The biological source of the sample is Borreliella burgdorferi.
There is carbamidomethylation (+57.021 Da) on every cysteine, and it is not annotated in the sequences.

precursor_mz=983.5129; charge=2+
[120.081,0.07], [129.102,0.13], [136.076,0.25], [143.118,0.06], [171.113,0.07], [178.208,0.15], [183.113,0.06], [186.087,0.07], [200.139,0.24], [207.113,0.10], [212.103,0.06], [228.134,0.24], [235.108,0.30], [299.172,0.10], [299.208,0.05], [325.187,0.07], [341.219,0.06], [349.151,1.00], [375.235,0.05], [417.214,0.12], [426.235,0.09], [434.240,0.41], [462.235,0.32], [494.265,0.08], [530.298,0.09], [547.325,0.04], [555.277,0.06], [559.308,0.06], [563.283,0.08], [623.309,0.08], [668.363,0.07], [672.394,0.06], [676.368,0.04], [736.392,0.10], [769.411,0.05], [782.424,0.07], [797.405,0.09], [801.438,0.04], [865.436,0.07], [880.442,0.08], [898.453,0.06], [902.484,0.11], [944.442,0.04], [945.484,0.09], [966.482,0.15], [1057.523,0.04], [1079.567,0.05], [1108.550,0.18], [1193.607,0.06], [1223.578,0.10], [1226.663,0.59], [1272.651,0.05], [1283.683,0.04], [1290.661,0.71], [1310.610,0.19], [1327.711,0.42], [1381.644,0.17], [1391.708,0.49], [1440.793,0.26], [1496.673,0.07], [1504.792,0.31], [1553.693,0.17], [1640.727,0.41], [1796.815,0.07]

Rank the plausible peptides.
YANIITPNITELEM[Oxidation]LSK
Reliability: 99%

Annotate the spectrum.
y1-H2O (129.102) | immonium Y (136.076) | int AN (186.087) | int NI-CO (200.139) | a2 (207.113) | int PN (212.103) | int NI (228.134) | b2 (235.108) | int ANI (299.172) | int PNI (325.187) | int NII (341.219) | b3 (349.151) | int ITPN (426.235) | a4 (434.240) | b4 (462.235) | y4 (494.265) | int PNITE (555.277) | y5-CH4SO (559.308) | y5 (623.309) | int PNITEL (668.363) | y6-CH4SO (672.394) | b6 (676.368) | y6 (736.392) | y7-CH4SO (801.438) | y7 (865.436) | y8-CH4SO (902.484) | y8 (966.482) | y9 (1079.567) | y10 (1193.607) | y11-CH4SO (1226.663) | y11-H2O (1272.651) | y11 (1290.661) | y12-CH4SO (1327.711) | y12 (1391.708) | y13-CH4SO (1440.793) | y13 (1504.792)

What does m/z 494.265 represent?
The ion observed at m/z 494.265 is y4. It represents the last 4 residues (MLSK), charge 1+.

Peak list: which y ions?
y4, y5, y6, y7, y8, y9, y10, y11, y12 and y13.

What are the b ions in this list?
b2, b3, b4 and b6.

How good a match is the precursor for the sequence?
Since the calculated m/z is 983.5137, the error works out to -0.8 ppm.